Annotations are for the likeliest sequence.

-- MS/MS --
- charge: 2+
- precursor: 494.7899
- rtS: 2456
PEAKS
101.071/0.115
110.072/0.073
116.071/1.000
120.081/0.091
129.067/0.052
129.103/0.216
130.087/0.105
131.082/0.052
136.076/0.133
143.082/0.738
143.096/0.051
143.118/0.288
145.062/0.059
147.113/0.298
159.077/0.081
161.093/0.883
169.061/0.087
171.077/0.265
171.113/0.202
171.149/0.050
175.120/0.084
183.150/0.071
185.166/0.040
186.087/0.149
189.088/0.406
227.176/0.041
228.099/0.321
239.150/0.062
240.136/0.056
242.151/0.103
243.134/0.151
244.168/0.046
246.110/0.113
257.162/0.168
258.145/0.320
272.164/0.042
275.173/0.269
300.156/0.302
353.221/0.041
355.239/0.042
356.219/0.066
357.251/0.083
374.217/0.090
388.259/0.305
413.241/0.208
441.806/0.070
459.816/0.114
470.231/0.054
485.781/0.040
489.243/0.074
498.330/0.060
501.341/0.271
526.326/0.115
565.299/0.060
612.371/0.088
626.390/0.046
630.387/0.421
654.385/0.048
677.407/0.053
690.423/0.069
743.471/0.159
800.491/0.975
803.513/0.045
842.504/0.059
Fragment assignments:
147.113: y1
275.173: y2
388.259: y3
501.341: y4
630.387: y5
743.471: y6
800.491: y7
189.088: b2
246.110: b3
129.103: y1-H2O
130.087: y1-NH3
257.162: y2-H2O
258.145: y2-NH3
612.371: y5-H2O
171.077: b2-H2O
228.099: b3-H2O
470.231: b5-H2O
161.093: a2
485.781: p-H2O(2+)
131.082: TG-CO internal
143.118: GL-CO internal
159.077: TG internal
171.113: GL internal
227.176: LL internal
242.151: LQ internal
243.134: LE internal
272.164: TGL internal
300.156: GLE internal
355.239: LLQ internal
356.219: LEL internal
413.241: GLEL internal
101.071: imm Q
ID: STGLELLQK
Confidence in the match: 0.99
Modified residues: none | Molecular formula: C43H77N11O15 | Theoretical neutral mass: 987.5601 Da | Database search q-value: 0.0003 | Stretches of unproven order: S1-T2

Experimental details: The origin of the sample is Saccharomyces cerevisiae. Sample conditions: material: mitochondria; genotype: wild type; method: Orbitrap Exploris 480, DDA positive mode. The peptides come from proteins digested with trypsin. The experiment used HCD for fragmentation.